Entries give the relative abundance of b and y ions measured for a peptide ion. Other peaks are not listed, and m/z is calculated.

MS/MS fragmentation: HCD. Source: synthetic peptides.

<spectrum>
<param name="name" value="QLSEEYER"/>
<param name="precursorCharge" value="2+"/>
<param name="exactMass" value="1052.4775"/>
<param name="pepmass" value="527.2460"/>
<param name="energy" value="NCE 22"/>
<mz>175.119 242.150 304.162 329.182 363.159 406.675 458.225 463.217 467.225 587.267 596.267 725.310 812.342 879.373 925.426</mz>
<intensity>19 41 28 4 5 71 2 3 71 1 75 28 100 1 6</intensity>
<label>"y1" "b2" "y2" "b3" "y5²⁺" "y6²⁺" "b4" "y7²⁺" "y3" "b5" "y4" "y5" "y6" "b7" "y7"</label>
</spectrum>

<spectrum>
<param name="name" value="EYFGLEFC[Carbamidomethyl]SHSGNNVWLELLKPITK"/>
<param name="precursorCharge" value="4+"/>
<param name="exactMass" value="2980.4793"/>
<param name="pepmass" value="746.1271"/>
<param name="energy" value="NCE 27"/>
<mz>147.113 248.160 293.113 406.784 440.182 458.297 471.305 497.203 527.847 586.392 620.887 646.027 699.370 699.476 707.790 727.443 748.393 784.464 791.407 812.560 812.975 829.102 848.109 856.491 871.367 897.132 925.020 941.603 951.486 968.536 1048.552 1054.687 1122.086 1133.461 1186.607 1240.766</mz>
<intensity>4 5 30 2 4 16 3 1 4 11 10 4 11 14 1 1 42 1 78 11 3 28 100 6 2 65 4 19 2 5 3 14 2 1 2 10</intensity>
<label>"y1" "y2" "b2" "y7²⁺" "b3" "y4" "y8²⁺" "b4" "y9²⁺" "y5" "y10²⁺" "y17³⁺" "y18³⁺" "y6" "b12²⁺" "y12²⁺" "y19³⁺" "y13²⁺" "y20³⁺" "y7" "y14²⁺" "y21³⁺" "y22³⁺" "y15²⁺" "b15²⁺" "y23³⁺" "y16²⁺" "y8" "y24³⁺" "y17²⁺" "y18²⁺" "y9" "y19²⁺" "b9" "y20²⁺" "y10"</label>
</spectrum>

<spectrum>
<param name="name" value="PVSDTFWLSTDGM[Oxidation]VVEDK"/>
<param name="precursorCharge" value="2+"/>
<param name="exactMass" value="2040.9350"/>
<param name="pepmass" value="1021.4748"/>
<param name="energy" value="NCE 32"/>
<mz>147.113 197.128 262.140 284.160 391.182 399.187 490.251 500.235 589.319 647.304 793.376 833.383 946.467 1009.451 1033.499 1096.483 1209.567 1395.646 1542.714 1845.821</mz>
<intensity>18 58 33 36 32 89 46 36 28 37 41 28 29 22 19 100 64 49 25 7</intensity>
<label>"y1" "b2" "y2" "b3" "y3" "b4" "y4" "b5" "y5" "b6" "y7" "b7" "b8" "y9" "b9" "y10" "y11" "y12" "y13" "y16"</label>
</spectrum>

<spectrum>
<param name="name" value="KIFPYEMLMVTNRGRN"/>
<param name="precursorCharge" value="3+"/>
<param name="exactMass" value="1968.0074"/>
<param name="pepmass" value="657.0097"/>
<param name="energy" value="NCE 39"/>
<mz>133.061 242.186 325.189 346.183 389.255 530.788 596.308 660.829 717.375 734.372 742.361 790.887 864.421 920.964 947.484 1060.568</mz>
<intensity>25 18 3 8 11 8 23 26 4 35 35 100 60 14 5 7</intensity>
<label>"y1" "b2" "b5²⁺" "y3" "b3" "y9²⁺" "y10²⁺" "y11²⁺" "y6" "b12²⁺" "y12²⁺" "y13²⁺" "y14²⁺" "y15²⁺" "y8" "y9"</label>
</spectrum>

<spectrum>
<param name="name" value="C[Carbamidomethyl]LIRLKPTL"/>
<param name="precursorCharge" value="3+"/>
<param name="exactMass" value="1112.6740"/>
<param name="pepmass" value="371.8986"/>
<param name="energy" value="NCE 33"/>
<mz>132.102 233.150 274.122 330.202 364.245 420.787 477.329 543.307 656.391 727.482 784.486</mz>
<intensity>100 26 20 42 36 65 28 15 44 17 23</intensity>
<label>"y1" "y2" "b2" "y3" "y6²⁺" "y7²⁺" "y8²⁺" "b4" "b5" "y6" "b6"</label>
</spectrum>

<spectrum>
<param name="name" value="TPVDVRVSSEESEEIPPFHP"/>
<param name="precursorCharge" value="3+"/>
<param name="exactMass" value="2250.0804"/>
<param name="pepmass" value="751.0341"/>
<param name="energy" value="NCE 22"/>
<mz>116.071 199.108 253.130 297.655 354.197 497.251 535.777 594.303 600.299 643.815 699.315 707.388 708.336 772.857 829.399 836.430 854.473 877.926 919.950 965.473 977.463 999.986 1026.997 1052.505 1199.590 1544.708 1657.792</mz>
<intensity>3 4 2 16 2 6 3 100 8 6 6 9 15 69 57 7 2 2 3 3 6 3 6 3 3 2 2</intensity>
<label>"y1" "b2" "y2" "y5²⁺" "y6²⁺" "y4" "b10²⁺" "y5" "b11²⁺" "b12²⁺" "y12²⁺" "y6" "b13²⁺" "b14²⁺" "b15²⁺" "y7" "b8" "b16²⁺" "y16²⁺" "y8" "y17²⁺" "b18²⁺" "y18²⁺" "y9" "b11" "b14" "b15"</label>
</spectrum>

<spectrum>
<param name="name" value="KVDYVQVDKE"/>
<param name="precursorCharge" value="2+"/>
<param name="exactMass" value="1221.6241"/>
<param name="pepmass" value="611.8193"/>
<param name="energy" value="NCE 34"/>
<mz>148.060 228.171 276.155 303.168 343.198 367.198 391.182 490.251 605.329 618.309 717.378 733.388 832.456 880.441 947.483 995.468 1075.578 1094.536</mz>
<intensity>19 25 100 3 50 6 77 49 58 35 28 30 24 27 44 69 3 35</intensity>
<label>"y1" "b2" "y2" "b5²⁺" "b3" "b6²⁺" "y3" "y4" "b5" "y5" "y6" "b6" "b7" "y7" "b8" "y8" "b9" "y9"</label>
</spectrum>

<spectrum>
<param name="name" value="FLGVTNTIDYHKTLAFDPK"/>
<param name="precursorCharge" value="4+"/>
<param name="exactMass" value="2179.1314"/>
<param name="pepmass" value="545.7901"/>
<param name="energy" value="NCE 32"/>
<mz>147.113 244.166 261.160 318.181 359.193 417.250 506.261 518.297 528.795 577.298 610.327 632.340 640.667 667.841 678.362 690.382 724.383 733.388 774.906 791.430 831.928 882.452 919.525 931.986 960.497 961.499 1056.584 1219.647 1334.674</mz>
<intensity>8 100 14 6 2 2 1 1 2 4 3 2 1 9 1 2 6 2 6 4 5 9 3 1 1 1 1 1 1</intensity>
<label>"y1" "y2" "b2" "b3" "y3" "b4" "y4" "b5" "y9²⁺" "y5" "y10²⁺" "b6" "y17³⁺" "y11²⁺" "y18³⁺" "y6" "y12²⁺" "b7" "y13²⁺" "y7" "y14²⁺" "y15²⁺" "y8" "y16²⁺" "y17²⁺" "b9" "y9" "y10" "y11"</label>
</spectrum>

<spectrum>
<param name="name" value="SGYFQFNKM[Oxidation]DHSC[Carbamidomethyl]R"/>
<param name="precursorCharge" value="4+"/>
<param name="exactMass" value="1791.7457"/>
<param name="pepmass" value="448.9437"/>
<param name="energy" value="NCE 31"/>
<mz>145.061 175.119 280.124 308.124 335.150 422.182 475.203 495.884 532.224 550.238 559.241 560.250 569.245 605.758 669.788 674.267 743.322 821.303 949.398</mz>
<intensity>41 28 18 6 8 40 34 75 35 24 49 6 27 100 44 29 49 17 5</intensity>
<label>"b2" "y1" "y4²⁺" "b3" "y2" "y3" "y7²⁺" "y11³⁺" "y8²⁺" "y12³⁺" "y4" "b9²⁺" "y13³⁺" "y9²⁺" "y10²⁺" "y5" "y11²⁺" "y6" "y7"</label>
</spectrum>